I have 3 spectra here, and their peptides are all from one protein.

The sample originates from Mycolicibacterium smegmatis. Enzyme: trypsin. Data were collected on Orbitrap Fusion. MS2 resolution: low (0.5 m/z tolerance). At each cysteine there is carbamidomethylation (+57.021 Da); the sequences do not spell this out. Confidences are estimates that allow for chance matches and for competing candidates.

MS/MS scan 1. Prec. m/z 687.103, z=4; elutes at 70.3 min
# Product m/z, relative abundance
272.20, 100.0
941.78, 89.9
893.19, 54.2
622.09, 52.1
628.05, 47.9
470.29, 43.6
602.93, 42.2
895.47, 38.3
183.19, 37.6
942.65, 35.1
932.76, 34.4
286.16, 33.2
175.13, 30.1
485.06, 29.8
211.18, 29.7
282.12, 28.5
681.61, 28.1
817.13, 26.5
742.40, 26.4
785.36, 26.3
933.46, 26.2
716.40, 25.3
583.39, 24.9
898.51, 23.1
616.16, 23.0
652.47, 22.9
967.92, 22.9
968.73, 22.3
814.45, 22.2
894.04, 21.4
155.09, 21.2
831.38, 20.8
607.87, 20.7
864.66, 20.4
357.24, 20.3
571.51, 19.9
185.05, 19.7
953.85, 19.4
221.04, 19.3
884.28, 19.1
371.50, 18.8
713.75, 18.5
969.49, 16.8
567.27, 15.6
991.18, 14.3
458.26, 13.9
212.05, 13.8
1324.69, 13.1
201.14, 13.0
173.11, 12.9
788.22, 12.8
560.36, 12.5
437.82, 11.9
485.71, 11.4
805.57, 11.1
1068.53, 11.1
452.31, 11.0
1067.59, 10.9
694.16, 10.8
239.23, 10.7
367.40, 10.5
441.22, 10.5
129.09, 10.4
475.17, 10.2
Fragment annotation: 175.13 y1 +R, 475.17 y3 +HY, 716.40 y5 +LQ, 831.38 y6 +D, 1067.59 y8 +VH, 1324.69 y11 +GAE, 785.36 y14(2+) +SGT, 893.19 y17(2+) +GTG, 941.78 y18(2+) +P, 628.05 y18(3+), 286.16 b3 +LGD, 470.29 b5 +LA, 583.39 b6 +L, 458.26 y3-17, 452.31 b5-18, 864.66 y16(2+) or b9
Top hit: LGDLALPIAPGTGSGTGAEVHDLQHYR
Chance of being right: 99%

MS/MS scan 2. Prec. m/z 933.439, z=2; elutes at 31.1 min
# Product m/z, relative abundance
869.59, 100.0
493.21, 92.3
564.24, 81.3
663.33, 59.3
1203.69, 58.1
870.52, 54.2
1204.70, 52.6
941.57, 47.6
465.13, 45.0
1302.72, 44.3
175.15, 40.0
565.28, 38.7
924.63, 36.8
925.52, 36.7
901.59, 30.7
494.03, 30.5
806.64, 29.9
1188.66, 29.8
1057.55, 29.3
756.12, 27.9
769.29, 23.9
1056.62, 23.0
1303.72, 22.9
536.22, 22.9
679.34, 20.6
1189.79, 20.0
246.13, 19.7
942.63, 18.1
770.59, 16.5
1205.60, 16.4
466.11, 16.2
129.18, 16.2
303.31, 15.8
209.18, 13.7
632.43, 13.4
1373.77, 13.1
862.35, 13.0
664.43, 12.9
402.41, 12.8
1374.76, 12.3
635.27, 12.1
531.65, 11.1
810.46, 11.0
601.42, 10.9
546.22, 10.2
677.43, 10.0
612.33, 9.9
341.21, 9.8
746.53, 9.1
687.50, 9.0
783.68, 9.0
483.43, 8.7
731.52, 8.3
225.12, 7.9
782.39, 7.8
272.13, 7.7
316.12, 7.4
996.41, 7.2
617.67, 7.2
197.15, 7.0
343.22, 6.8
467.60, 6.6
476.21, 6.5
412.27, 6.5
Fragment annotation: 175.15 y1 +R, 303.31 y2 +K, 402.41 y3 +V, 632.43 y5 +TE, 870.52 y7 +TH, 941.57 y8 +A, 1056.62 y9 +D, 1203.69 y10 +F, 1302.72 y11 +V, 1373.77 y12 +A, 687.50 y12(2+), 756.12 y13(2+) +H, 493.21 b4, 564.24 b5 +A, 663.33 b6 +V, 810.46 b7 +F, 996.41 b9 +DA, 617.67 b11(2+) +TH, 476.21 b4-17, 546.22 b5-18, 536.22 a5, 635.27 a6, 782.39 a7, 924.63 precursor-18(2+), 494.03 b4 M+1, 565.28 b5 M+1, 664.43 b6 M+1, 942.63 y8 M+1, 1204.70 y10 M+1, 1303.72 y11 M+1, 1374.76 y12 M+1
Top hit: [-17.0265]-QEDHAVFDATHTEVKR
Chance of being right: 99%

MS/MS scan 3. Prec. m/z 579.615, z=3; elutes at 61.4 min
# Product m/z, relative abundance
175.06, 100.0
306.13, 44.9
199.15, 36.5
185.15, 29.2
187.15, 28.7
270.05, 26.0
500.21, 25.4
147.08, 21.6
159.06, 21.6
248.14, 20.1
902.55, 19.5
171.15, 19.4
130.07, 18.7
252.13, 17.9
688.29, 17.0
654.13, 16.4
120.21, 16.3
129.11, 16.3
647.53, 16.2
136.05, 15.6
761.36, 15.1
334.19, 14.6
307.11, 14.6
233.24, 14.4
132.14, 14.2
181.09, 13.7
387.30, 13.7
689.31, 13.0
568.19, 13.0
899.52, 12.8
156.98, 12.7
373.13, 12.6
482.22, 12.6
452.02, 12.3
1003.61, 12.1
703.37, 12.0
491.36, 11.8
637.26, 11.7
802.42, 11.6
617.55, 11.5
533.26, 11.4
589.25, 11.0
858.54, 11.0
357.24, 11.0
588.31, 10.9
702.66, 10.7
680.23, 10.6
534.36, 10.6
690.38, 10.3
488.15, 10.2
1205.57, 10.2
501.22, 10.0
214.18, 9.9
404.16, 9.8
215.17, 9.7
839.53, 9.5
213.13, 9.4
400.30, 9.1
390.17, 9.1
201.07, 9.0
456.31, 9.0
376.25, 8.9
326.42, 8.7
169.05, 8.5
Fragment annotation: 147.08 y1 +K, 248.14 y2 +T, 500.21 y4 +HD, 688.29 y6 +ST, 902.55 y8 +TL, 452.02 y8(2+), 1003.61 y9 +T, 1205.57 y11 +AM, 654.13 y12(2+) +T, 702.66 y13(2+) +P, 334.19 b2 +FW, 129.11 y1-18, 130.07 y1-17, 482.22 y4-18, 306.13 a2, 159.06 Imm-W, 501.22 y4 M+1
Top hit: FWPTAMTTLSTHDTK
Chance of being right: 99%

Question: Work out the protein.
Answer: Putative maltooligosyltrehalose synthase (MSMEG3192, A4ZHS7).

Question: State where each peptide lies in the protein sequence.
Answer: LGDLALPIAPGTGSGTGAEVHDLQHYR (160-186), QEDHAVFDATHTEVKR (211-226), FWPTAMTTLSTHDTK (466-480).

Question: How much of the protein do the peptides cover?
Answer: The coverage comes to 58 of 758 residues, or 8%.